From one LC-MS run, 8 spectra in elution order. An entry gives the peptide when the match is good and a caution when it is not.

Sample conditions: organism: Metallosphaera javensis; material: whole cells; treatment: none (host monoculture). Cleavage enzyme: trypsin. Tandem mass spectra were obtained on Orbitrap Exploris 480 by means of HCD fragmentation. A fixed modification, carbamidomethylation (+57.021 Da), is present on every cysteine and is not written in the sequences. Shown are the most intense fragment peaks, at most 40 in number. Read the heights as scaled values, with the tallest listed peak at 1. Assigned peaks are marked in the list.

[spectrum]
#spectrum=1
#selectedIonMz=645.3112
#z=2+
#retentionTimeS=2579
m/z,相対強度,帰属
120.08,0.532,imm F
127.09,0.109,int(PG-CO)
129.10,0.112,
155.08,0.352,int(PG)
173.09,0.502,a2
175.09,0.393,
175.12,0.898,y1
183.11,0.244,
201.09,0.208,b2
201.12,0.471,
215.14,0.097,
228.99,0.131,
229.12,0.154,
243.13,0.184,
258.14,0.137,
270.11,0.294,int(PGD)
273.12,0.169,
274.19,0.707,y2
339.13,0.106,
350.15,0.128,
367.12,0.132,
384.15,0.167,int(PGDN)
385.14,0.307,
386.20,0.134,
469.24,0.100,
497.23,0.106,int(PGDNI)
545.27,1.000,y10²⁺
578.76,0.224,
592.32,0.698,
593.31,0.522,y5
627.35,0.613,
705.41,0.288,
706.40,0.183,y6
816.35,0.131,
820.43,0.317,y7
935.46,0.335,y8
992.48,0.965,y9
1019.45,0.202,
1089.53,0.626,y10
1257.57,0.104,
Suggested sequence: AEPGDNIGFN[Deamidated]VR
Confidence: 70%
Next best: AEPGDN[Deamidated]IGFNVR, probability 25%

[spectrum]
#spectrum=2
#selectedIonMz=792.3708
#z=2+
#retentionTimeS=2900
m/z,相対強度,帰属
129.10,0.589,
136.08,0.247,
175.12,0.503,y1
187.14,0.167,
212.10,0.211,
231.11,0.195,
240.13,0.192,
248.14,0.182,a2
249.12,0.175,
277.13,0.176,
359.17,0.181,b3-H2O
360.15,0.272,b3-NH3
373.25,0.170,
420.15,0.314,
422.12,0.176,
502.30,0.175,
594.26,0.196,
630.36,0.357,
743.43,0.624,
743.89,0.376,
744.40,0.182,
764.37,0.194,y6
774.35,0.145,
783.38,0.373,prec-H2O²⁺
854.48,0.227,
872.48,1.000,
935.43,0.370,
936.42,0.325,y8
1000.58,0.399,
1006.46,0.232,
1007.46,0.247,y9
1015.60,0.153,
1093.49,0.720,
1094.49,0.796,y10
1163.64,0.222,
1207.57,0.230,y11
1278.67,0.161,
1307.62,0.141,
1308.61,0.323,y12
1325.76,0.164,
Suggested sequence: QFTISAGDQ[Deamidated]VETMR
Confidence: 90%

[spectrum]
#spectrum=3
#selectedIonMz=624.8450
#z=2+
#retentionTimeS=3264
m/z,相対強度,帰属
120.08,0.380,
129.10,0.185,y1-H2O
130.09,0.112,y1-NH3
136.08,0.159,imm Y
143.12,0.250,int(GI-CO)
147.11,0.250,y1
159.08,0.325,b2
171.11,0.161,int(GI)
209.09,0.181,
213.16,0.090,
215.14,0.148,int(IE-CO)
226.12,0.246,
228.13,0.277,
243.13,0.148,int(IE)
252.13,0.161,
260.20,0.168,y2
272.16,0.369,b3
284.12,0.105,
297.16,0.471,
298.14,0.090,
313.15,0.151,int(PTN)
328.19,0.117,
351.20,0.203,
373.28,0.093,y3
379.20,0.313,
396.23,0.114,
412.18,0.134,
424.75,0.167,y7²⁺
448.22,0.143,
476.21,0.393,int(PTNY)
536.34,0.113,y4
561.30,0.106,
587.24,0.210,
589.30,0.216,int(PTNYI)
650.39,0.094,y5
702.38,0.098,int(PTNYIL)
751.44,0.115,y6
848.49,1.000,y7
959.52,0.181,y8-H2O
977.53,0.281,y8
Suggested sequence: TGIEPTNYILK
Confidence: 99%

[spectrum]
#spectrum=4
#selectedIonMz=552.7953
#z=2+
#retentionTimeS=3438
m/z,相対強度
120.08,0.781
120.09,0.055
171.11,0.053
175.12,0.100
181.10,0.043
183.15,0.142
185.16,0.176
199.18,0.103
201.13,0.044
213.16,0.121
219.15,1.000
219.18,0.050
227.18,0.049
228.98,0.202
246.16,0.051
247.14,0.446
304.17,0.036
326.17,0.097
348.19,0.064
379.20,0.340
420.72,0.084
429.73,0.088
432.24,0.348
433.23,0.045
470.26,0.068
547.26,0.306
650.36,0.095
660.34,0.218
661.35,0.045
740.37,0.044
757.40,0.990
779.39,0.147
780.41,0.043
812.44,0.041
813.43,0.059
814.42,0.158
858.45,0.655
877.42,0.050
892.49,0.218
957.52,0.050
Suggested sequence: none found

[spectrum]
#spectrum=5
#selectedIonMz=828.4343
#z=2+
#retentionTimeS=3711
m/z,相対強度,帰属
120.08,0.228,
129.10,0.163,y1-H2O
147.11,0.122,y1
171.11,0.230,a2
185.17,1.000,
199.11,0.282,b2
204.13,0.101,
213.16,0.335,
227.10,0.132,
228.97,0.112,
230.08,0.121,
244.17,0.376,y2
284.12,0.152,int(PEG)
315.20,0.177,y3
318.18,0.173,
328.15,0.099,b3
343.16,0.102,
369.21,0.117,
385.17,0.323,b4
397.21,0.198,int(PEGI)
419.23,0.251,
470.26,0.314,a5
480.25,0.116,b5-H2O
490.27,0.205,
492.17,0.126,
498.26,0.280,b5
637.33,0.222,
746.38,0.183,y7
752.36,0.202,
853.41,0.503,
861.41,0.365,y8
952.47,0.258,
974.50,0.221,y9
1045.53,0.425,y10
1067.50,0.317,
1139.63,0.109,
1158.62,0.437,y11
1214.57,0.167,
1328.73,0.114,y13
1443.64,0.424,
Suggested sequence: TPEGIIAIN[Deamidated]STGWAPK
Confidence: 99%

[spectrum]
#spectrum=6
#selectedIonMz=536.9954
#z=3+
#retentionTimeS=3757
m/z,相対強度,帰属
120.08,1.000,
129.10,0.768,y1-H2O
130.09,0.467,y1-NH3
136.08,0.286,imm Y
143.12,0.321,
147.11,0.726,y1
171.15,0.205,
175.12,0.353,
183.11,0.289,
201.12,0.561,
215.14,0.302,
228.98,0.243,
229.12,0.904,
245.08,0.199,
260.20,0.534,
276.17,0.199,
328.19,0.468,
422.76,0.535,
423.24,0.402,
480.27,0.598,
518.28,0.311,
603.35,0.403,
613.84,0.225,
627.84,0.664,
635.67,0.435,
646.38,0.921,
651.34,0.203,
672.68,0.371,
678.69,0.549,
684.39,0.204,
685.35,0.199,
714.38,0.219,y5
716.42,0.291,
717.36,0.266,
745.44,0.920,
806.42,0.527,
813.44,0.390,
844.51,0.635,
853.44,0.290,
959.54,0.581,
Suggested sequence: AAAK[Methyl]LLSIILYQYK
Confidence: 35%

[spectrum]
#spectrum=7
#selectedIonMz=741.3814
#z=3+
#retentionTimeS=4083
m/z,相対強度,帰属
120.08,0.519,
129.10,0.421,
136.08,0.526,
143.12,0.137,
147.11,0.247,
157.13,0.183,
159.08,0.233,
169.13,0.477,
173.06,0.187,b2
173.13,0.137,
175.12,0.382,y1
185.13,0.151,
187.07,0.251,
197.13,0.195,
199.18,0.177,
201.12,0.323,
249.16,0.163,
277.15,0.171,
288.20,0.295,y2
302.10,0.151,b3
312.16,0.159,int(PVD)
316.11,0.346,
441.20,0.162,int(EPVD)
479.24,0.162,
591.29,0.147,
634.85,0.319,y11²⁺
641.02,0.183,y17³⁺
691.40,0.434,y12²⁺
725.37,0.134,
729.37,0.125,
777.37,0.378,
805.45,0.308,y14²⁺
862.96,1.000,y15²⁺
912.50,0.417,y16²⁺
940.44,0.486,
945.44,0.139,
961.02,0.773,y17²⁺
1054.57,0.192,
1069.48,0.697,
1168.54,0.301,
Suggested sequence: N[Deamidated]GEPVDEVIGAVPREELEIR
Confidence: 85%

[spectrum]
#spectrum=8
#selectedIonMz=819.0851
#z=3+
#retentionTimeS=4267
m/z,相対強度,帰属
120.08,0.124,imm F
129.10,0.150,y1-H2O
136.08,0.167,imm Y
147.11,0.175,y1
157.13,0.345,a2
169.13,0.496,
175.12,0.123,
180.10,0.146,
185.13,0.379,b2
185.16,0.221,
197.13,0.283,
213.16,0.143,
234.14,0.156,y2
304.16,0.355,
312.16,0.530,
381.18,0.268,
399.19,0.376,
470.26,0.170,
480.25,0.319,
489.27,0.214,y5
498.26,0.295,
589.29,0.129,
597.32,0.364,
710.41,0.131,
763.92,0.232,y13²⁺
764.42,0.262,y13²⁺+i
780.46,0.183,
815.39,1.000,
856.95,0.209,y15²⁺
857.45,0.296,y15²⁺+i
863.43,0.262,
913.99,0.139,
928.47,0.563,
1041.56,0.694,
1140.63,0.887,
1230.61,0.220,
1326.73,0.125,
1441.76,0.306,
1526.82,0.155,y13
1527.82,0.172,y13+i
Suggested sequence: IAESNDLGEPFFLK[Methyl]YLDSPASK
Confidence: 25%
Next best: IAESNDLGEPFFLKYLD[Methyl]SPASK, probability 15%